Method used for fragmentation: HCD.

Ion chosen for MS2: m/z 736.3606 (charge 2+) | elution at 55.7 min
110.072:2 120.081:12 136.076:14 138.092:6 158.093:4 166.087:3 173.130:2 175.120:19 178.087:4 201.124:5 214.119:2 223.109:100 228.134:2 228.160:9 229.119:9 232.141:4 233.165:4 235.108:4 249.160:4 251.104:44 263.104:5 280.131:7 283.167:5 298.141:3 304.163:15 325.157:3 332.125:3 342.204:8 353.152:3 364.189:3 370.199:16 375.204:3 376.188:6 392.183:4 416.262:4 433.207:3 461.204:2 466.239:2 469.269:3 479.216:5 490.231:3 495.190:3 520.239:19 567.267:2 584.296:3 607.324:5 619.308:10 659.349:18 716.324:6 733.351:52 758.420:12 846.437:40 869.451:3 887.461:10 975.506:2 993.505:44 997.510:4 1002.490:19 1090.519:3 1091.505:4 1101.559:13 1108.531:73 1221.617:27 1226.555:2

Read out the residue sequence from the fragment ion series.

The neutral mass calculated from the precursor m/z 736.3606 and charge 2+ is 1470.707 Da.

y fragments, read from the C-terminus, starting with one water and one proton (19.018):
y1 175.120: +156.102 = R
y2 304.163: +129.043 = E
y3 433.207: +129.044 = E
y4 520.239: +87.032 = S
y5 619.308: +99.069 = V
y6 733.351: +114.043 = N
y7 846.437: +113.086 = L/I
y8 993.505: +147.068 = F
y9 1108.531: +115.026 = D
y10 1221.617: +113.086 = L/I
Gap between the last y ion and the whole peptide (MH+): 250.10 = possibly S + Y

Beginning at a proton (1.007), read the b ions from the N-terminus:
b2 251.104: +250.097 = possibly S + Y
b3 364.189: +113.085 = L/I
b4 479.216: +115.027 = D

Combined: [gap 250.097]LDFLNVSEER. These steps give only the mass of each gap. Mass does not tell L from I, so L stands for either.

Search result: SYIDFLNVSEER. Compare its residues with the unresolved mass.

SY accounts for the 250.097 gap (calc. 250.095).
Calculated mass 1470.699 Da; observed 1470.707 Da.

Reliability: 99%
Assigned peaks:
* 120.081 = F immonium
* 136.076 = Y immonium
* 158.093 = y1-NH3
* 175.120 = y1
* 201.124 = int. ID-CO
* 214.119 = int. NV
* 223.109 = a2
* 228.134 = int. LN
* 229.119 = int. ID
* 235.108 = int. DF-CO
* 251.104 = b2
* 263.104 = int. DF
* 304.163 = y2
* 364.189 = b3
* 375.204 = int. FLN
* 376.188 = int. IDF
* 392.183 = int. YID
* 433.207 = y3
* 461.204 = b4-H2O
* 479.216 = b4
* 490.231 = int. DFLN
* 520.239 = y4
* 619.308 = y5
* 716.324 = y6-NH3
* 733.351 = y6
* 846.437 = y7
* 993.505 = y8
* 1090.519 = y9-H2O
* 1091.505 = y9-NH3
* 1108.531 = y9
* 1221.617 = y10